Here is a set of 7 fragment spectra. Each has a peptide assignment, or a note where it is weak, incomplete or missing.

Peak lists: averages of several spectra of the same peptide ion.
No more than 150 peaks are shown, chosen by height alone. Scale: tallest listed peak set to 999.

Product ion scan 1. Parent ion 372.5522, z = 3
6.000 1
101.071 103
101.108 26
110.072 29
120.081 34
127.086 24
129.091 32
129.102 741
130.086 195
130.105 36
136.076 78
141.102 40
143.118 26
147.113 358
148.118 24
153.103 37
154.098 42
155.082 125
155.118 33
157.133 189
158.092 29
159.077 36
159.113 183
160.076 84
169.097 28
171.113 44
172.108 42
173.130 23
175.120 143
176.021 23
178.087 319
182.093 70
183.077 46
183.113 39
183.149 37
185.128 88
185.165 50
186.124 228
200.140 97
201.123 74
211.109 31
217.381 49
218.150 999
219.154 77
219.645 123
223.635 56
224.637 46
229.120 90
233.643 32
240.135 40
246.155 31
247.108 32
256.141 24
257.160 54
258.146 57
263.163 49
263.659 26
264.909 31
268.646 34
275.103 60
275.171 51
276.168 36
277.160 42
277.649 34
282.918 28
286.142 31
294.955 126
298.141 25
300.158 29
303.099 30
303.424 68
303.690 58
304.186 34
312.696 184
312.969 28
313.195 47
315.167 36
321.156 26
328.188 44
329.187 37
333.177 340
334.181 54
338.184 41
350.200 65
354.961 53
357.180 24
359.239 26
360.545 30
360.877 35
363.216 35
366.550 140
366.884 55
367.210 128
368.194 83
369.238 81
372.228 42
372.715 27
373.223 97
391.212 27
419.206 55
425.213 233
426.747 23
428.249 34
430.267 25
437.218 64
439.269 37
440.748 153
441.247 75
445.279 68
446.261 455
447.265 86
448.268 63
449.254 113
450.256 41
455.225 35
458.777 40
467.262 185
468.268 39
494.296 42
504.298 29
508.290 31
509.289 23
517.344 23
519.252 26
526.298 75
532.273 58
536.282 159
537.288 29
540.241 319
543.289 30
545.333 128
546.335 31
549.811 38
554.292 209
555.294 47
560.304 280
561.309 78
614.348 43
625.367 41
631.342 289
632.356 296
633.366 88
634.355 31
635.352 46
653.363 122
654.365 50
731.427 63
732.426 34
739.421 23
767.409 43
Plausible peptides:
1. QAGKVSVIDAK (99%)
Modified residues: none | Monoisotopic mass: 1114.6346 Da | Explained intensity: 52%
Peaks accounted for: 101.071 (a1), 101.108 (imm K), 129.102 (y1-H2O), 130.086 (y1-NH3), 130.105 (y1-H2O M+1), 147.113 (y1), 148.118 (y1 M+1), 172.108 (a2), 182.093 (b2-H2O), 183.077 (b2-NH3), 186.124 (int(GK)), 200.140 (y2-H2O), 201.123 (y2-NH3), 218.150 (y2), 219.154 (y2 M+1), 223.635 (y4^2), 229.120 (int(ID)), 233.643 (b5-H2O^2), 257.160 (int(AGK)), 277.160 (b6-H2O^2), 277.649 (b6-NH3^2), 300.158 (int(IDA)), 315.167 (y3-H2O), 328.188 (int(VID)), 333.177 (y3), 334.181 (y3 M+1), 366.550 (precursor-H2O^3), 366.884 (precursor-H2O^3 M+1), 367.210 (b4-H2O), 368.194 (b4-NH3), 372.228 (int(GKVS)), 428.249 (y4-H2O), 430.267 (y8^2), 440.748 (b9-H2O^2), 441.247 (b9-H2O^2 M+1), 446.261 (y4), 447.265 (y4 M+1), 458.777 (y9^2), 467.262 (b5-NH3), 468.268 (b5-NH3 M+1), 494.296 (y10^2), 545.333 (y5), 546.335 (y5 M+1), 554.292 (b6-NH3), 555.294 (b6-NH3 M+1), 614.348 (y6-H2O), 632.356 (y6), 633.366 (y6 M+1), 653.363 (b7-NH3), 654.365 (b7-NH3 M+1), 731.427 (y7), 732.426 (y7 M+1)

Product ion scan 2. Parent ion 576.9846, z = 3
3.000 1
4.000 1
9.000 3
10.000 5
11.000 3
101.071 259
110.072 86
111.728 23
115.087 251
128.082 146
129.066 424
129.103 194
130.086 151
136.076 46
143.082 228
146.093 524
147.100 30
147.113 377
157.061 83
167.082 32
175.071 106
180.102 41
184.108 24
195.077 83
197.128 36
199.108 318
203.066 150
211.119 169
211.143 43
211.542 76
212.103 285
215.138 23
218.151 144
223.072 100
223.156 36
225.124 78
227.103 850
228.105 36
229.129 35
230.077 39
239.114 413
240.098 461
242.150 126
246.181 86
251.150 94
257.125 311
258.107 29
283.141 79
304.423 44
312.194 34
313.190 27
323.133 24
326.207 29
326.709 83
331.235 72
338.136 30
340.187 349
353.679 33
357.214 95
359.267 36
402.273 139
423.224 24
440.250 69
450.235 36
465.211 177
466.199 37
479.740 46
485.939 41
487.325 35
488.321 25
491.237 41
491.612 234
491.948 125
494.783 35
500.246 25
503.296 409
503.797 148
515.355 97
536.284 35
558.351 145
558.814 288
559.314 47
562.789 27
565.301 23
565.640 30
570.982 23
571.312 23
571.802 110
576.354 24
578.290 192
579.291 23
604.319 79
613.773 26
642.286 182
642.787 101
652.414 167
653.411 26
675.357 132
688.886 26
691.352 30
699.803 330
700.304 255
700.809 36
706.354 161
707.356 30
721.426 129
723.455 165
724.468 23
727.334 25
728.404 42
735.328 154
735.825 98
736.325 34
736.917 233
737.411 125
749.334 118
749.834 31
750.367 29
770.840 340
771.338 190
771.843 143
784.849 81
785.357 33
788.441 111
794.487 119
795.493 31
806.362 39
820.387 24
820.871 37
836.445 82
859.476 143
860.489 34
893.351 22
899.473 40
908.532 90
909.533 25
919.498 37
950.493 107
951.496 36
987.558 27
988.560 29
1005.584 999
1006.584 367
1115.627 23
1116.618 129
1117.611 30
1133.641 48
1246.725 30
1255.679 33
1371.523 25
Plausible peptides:
1. QQPEIQPNAAHLALAK (99%)
Modified residues: none | Monoisotopic mass: 1727.9319 Da | Explained intensity: 59%
Peaks accounted for: 101.071 (a1), 110.072 (imm H), 115.087 (int(AA-CO)), 129.103 (y1-H2O), 130.086 (y1-NH3), 143.082 (int(AA)), 147.113 (y1), 184.108 (int(PN-CO)), 199.108 (int(PE-CO)), 212.103 (int(PN)), 218.151 (y2), 223.156 (int(HL-CO)), 227.103 (int(PE)), 228.105 (int(PE) M+1), 229.129 (a2), 239.114 (b2-H2O), 240.098 (b2-NH3), 242.150 (int(IQ)), 251.150 (int(HL)), 257.125 (b2), 283.141 (int(PNA)), 326.709 (y6^2), 331.235 (y3), 340.187 (int(PEI)), 402.273 (y4), 465.211 (b4-H2O), 466.199 (b4-NH3), 491.237 (int(PNAAH)), 491.612 (y14^3), 491.948 (y14^3 M+1), 494.783 (y10-NH3^2), 503.296 (y10^2), 503.797 (y10^2 M+1), 515.355 (y5), 558.814 (y11-NH3^2), 559.314 (y11-NH3^2 M+1), 565.301 (int(PEIQP)), 570.982 (precursor-H2O^3), 571.312 (precursor-H2O^3 M+1), 604.319 (int(PNAAHL)), 652.414 (y6), 653.411 (y6 M+1), 691.352 (b13-NH3^2), 706.354 (b6-H2O), 707.356 (b6-H2O M+1), 723.455 (y7), 724.468 (y7 M+1), 728.404 (y14-NH3^2), 736.917 (y14^2), 737.411 (y14^2 M+1), 794.487 (y8), 795.493 (y8 M+1), 908.532 (y9), 909.533 (y9 M+1), 988.560 (y10-NH3), 1005.584 (y10), 1006.584 (y10 M+1), 1116.618 (y11-NH3), 1117.611 (y11-NH3 M+1), 1133.641 (y11), 1246.725 (y12)

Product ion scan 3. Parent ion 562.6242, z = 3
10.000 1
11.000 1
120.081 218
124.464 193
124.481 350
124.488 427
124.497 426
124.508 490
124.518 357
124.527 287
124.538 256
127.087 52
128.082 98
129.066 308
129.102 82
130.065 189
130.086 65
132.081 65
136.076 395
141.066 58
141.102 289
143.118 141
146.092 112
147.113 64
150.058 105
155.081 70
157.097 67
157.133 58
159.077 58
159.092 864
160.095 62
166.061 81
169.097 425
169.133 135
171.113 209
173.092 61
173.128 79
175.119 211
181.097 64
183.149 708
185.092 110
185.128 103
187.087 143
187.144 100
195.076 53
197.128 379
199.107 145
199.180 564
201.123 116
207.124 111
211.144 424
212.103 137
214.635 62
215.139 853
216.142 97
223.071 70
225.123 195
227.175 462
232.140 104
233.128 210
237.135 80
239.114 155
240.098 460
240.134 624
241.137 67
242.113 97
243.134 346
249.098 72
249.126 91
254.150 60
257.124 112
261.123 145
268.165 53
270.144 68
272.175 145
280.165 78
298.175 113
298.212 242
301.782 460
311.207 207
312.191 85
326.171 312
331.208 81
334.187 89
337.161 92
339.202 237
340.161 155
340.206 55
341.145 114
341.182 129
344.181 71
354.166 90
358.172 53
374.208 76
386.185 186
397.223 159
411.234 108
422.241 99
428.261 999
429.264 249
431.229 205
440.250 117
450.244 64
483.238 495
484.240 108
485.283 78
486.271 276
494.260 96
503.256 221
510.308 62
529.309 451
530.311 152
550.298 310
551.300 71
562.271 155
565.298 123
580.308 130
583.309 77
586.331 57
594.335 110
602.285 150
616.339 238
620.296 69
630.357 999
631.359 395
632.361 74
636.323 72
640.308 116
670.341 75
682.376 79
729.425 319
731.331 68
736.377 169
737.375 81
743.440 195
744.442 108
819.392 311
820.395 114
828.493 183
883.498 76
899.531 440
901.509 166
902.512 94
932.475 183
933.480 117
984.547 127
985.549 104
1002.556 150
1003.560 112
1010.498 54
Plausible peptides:
1. QQTPLWLAQHPHVM (99%)
Modified residues: none | Monoisotopic mass: 1684.8508 Da | Explained intensity: 16%
Peaks accounted for: 150.058 (y1), 159.092 (imm W), 160.095 (imm W M+1), 239.114 (b2-H2O), 240.098 (b2-NH3), 249.126 (y2), 257.124 (b2), 340.161 (b3-H2O), 341.145 (b3-NH3), 358.172 (b3), 386.185 (y3), 483.238 (y4), 484.240 (y4 M+1), 550.298 (b5-H2O), 551.300 (b5-H2O M+1), 620.296 (y5), 731.331 (y6-NH3), 736.377 (b6-H2O), 737.375 (b6-H2O M+1), 819.392 (y7), 820.395 (y7 M+1), 932.475 (y8), 933.480 (y8 M+1)

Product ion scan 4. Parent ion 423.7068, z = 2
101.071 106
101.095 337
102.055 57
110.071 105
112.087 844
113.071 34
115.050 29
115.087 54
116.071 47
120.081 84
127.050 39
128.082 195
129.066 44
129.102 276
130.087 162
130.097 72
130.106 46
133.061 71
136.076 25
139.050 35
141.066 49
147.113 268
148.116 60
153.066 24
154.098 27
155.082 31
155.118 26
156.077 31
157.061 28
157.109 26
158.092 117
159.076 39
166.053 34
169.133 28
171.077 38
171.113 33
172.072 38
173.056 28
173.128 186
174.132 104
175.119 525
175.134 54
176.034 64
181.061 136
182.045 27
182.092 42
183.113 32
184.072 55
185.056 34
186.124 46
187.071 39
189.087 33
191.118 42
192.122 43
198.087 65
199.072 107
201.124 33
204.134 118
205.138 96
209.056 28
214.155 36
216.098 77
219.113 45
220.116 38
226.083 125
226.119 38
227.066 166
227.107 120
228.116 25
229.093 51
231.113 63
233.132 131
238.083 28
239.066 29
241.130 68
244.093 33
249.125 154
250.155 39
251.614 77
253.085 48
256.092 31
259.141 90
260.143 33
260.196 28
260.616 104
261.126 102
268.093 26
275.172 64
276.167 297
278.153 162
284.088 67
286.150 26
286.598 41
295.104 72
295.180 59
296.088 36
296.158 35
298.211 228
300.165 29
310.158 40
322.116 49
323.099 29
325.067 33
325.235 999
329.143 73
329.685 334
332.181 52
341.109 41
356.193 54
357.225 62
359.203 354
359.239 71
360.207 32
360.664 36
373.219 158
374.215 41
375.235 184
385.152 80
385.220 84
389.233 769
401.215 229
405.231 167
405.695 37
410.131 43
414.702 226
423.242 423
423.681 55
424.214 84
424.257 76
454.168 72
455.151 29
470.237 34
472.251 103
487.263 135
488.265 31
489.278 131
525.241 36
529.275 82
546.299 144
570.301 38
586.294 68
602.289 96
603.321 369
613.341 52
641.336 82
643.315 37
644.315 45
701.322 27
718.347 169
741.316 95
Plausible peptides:
1. QN[Deamidated]GGNVTR (99%)
Modified residues: deamidation on N2 | Monoisotopic mass: 845.3991 Da | Explained intensity: 28%
Peaks accounted for: 101.071 (a1), 112.087 (imm R-NH3), 157.109 (y1-H2O), 158.092 (y1-NH3), 175.119 (y1), 216.098 (a2), 226.083 (b2-H2O), 227.066 (b2-NH3), 229.093 (int(GGN)), 244.093 (b2), 259.141 (y2-NH3), 260.143 (y2-NH3 M+1), 276.167 (y2), 284.088 (b3-NH3), 341.109 (b4-NH3), 357.225 (y3-H2O), 375.235 (y3), 414.702 (precursor-H2O^2), 454.168 (b5-H2O), 455.151 (b5-NH3), 472.251 (y4-NH3), 489.278 (y4), 529.275 (y5-NH3), 546.299 (y5), 586.294 (y6-NH3), 603.321 (y6), 701.322 (y7-NH3), 718.347 (y7)

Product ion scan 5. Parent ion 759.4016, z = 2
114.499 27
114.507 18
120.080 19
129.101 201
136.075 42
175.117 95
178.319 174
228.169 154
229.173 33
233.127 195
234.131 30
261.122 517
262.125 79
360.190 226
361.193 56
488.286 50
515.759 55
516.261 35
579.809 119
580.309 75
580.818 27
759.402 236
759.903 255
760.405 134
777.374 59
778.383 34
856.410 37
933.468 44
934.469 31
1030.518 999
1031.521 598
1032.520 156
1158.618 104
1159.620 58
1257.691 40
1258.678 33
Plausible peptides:
1. PYVKPGVSTGELDR (90%)
Modified residues: none | Monoisotopic mass: 1516.7886 Da | Explained intensity: 91%
Peaks accounted for: 136.075 (imm Y), 175.117 (y1), 228.169 (int(VK)), 229.173 (int(VK) M+1), 233.127 (a2), 234.131 (a2 M+1), 261.122 (b2), 262.125 (b2 M+1), 360.190 (b3), 361.193 (b3 M+1), 488.286 (b4), 515.759 (y10^2), 516.261 (y10^2 M+1), 579.809 (y11^2), 580.309 (y11^2 M+1), 580.818 (y11^2 M+2), 759.402 (precursor^2), 759.903 (precursor^2 M+1), 760.405 (precursor^2 M+2), 777.374 (y7), 778.383 (y7 M+1), 933.468 (y9), 934.469 (y9 M+1), 1030.518 (y10), 1031.521 (y10 M+1), 1032.520 (y10 M+2), 1158.618 (y11), 1159.620 (y11 M+1), 1257.691 (y12), 1258.678 (y12 M+1)

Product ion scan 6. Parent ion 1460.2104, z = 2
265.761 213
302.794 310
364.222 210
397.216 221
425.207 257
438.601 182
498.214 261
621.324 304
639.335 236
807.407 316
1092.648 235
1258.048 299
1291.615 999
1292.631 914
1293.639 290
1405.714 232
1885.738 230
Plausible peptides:
1. Q[Gln->pyro-Glu]EAILTWGNYQDLLPNSPVLWC[Carbamidomethyl]YR (60%)
2. something unlisted (40%)
Peaks accounted for: 425.207 (b4), 498.214 (y3), 621.324 (b6-H2O), 639.335 (b6), 807.407 (b7-H2O), 1291.615 (y10), 1292.631 (y10 M+1), 1293.639 (y10 M+2)

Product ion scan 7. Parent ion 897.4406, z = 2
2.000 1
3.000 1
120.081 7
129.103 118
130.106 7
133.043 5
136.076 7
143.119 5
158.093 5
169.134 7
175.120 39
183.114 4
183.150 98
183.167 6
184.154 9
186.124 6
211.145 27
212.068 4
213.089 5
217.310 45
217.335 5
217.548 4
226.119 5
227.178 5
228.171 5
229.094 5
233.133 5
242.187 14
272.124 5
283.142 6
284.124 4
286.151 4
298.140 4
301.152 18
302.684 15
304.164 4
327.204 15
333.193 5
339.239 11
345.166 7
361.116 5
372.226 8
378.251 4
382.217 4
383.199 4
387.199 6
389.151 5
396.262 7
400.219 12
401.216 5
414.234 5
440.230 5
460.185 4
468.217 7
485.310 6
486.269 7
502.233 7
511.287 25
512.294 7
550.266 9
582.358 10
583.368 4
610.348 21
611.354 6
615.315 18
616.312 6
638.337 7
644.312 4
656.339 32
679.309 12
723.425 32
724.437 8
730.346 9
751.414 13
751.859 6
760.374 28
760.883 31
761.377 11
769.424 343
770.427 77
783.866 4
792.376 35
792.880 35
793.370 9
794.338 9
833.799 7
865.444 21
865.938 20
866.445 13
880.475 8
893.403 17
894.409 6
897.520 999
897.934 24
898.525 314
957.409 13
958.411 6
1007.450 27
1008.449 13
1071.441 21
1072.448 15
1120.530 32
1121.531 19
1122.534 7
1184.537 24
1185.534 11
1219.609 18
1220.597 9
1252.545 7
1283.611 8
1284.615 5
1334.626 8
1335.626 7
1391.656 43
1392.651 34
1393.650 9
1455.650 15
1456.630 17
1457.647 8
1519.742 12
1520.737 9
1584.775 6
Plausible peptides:
1. PIKGDVLNYDEVM[Oxidation]ER (99%)
Modified residues: oxidation on M13 | Monoisotopic mass: 1792.8666 Da | Explained intensity: 32%
Peaks accounted for: 136.076 (imm Y), 158.093 (y1-NH3), 175.120 (y1), 183.150 (a2), 184.154 (a2 M+1), 211.145 (b2), 272.124 (int(GDV)), 286.151 (y2-H2O), 301.152 (int(KGD)), 304.164 (y2), 327.204 (int(VLN)), 339.239 (b3), 378.251 (b4-H2O), 387.199 (y3-CH4SO), 396.262 (b4), 400.219 (int(KGDV)), 401.216 (int(KGDV) M+1), 414.234 (int(IKGD)), 486.269 (y4-CH4SO), 511.287 (b5), 512.294 (b5 M+1), 550.266 (y4), 582.358 (a6), 583.368 (a6 M+1), 610.348 (b6), 611.354 (b6 M+1), 615.315 (y5-CH4SO), 616.312 (y5-CH4SO M+1), 679.309 (y5), 730.346 (y6-CH4SO), 760.374 (y13-CH4SO^2), 760.883 (y13-CH4SO^2 M+1), 761.377 (y13-CH4SO^2 M+2), 783.866 (y13-NH3^2), 792.376 (y13^2), 792.880 (y13^2 M+1), 793.370 (y13^2 M+2), 794.338 (y6), 865.444 (precursor-CH4SO^2), 865.938 (precursor-CH4SO^2 M+1), 866.445 (precursor-CH4SO^2 M+2), 893.403 (y7-CH4SO), 894.409 (y7-CH4SO M+1), 957.409 (y7), 958.411 (y7 M+1), 1007.450 (y8-CH4SO), 1008.449 (y8-CH4SO M+1), 1071.441 (y8), 1072.448 (y8 M+1), 1120.530 (y9-CH4SO), 1121.531 (y9-CH4SO M+1), 1122.534 (y9-CH4SO M+2), 1184.537 (y9), 1185.534 (y9 M+1), 1219.609 (y10-CH4SO), 1220.597 (y10-CH4SO M+1), 1283.611 (y10), 1284.615 (y10 M+1), 1334.626 (y11-CH4SO), 1335.626 (y11-CH4SO M+1), 1391.656 (y12-CH4SO), 1392.651 (y12-CH4SO M+1), 1393.650 (y12-CH4SO M+2), 1455.650 (y12), 1456.630 (y12 M+1), 1457.647 (y12 M+2), 1519.742 (y13-CH4SO), 1520.737 (y13-CH4SO M+1)

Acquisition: Organism(s): Escherichia coli. The spectra were recorded with HCD fragmentation.